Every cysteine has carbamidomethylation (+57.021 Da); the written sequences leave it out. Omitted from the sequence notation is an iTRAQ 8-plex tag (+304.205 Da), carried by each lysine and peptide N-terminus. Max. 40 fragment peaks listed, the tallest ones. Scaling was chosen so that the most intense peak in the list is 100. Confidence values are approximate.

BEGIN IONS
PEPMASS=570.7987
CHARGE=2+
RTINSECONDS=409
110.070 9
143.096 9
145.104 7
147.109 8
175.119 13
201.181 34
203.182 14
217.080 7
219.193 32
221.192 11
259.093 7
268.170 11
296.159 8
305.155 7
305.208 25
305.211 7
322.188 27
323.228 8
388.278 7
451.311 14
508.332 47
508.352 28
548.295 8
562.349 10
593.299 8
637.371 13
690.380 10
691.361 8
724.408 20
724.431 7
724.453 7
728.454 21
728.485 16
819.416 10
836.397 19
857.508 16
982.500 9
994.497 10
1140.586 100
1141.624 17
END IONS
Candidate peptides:
1) NEAAEFR (90%)
Mods: only the fixed ones | Matched intensity: 13% | Bond coverage: 4 of 6 | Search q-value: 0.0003 | Order taken from the database: N1-E2
Peak labels: y1+ 175.12; cleaved tag 305.21; y2+ 322.19; b2+ 548.30; y5+ 593.30; b4+ 690.38; b5+ 819.42

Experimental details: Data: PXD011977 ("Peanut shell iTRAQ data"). Sample organism: Arachis hypogaea. Experimental condition: run type: fraction series; material: shell; extract: high-pH reversed-phase peptide fraction; itraq channels: mixed treatment conditions. The peptides result from digestion with trypsin. Instrument = TripleTOF 5600.